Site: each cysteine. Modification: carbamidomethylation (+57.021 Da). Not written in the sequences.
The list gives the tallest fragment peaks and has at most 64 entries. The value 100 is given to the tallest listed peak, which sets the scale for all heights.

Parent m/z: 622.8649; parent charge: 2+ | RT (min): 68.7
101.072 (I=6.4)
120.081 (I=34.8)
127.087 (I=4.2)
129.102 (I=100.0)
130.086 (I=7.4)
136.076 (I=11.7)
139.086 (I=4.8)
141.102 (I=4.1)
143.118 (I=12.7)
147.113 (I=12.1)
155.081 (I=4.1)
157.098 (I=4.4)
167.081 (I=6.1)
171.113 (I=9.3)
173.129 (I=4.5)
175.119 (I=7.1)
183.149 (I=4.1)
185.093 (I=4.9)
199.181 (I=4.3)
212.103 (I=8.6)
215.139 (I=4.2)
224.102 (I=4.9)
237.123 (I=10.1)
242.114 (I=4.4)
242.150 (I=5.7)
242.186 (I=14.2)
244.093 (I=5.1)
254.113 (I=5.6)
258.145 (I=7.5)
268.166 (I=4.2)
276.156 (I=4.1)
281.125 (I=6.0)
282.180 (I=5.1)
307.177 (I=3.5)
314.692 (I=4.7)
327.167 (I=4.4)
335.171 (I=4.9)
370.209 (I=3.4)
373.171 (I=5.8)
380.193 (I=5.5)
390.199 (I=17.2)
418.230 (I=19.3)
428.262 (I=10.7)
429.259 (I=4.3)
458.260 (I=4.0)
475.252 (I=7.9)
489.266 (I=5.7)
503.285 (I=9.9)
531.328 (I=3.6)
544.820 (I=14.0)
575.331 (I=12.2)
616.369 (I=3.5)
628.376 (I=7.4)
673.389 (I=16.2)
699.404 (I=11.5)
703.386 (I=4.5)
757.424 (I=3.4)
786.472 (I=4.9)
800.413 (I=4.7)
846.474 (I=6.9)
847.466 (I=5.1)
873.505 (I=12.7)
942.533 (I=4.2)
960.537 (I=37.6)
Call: (+43.01)-LKSSIGLINEK (prob. 85%)
Modified residues: carbamylation on the N-terminus | Elemental formula: C54H97N15O18 | Explained intensity: 49% | Bonds covered: 10 of 10 | Protein: BPI fold-containing family B member 1 (BPIFB1, Q8TDL5) | Residues: 317-327 | Order not fixed by the main ion series: none
Peaks accounted for: {"129.10": "a(1)", "960.54": "y(9)", "390.20": "y(3)", "673.39": "y(6)", "544.82": "y(10) 2+", "143.12": "IG-CO internal", "873.51": "y(8)", "147.11": "y(1)", "503.29": "y(4)", "171.11": "IG internal", "258.15": "y(2)-H2O", "130.09": "y(1)-NH3", "373.17": "y(3)-NH3", "244.09": "NE internal", "786.47": "y(7)", "157.10": "b(1)", "942.53": "y(9)-H2O", "268.17": "b(2)-NH3", "276.16": "y(2)", "616.37": "y(5)"}

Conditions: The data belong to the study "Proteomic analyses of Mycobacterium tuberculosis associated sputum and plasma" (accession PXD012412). Species listed for the study: Mycobacterium tuberculosis and Homo sapiens. Sample details: extract: FASP tryptic digest. Cleavage enzyme: trypsin. Mass spectrometer: Q Exactive. Fragmentation method: HCD.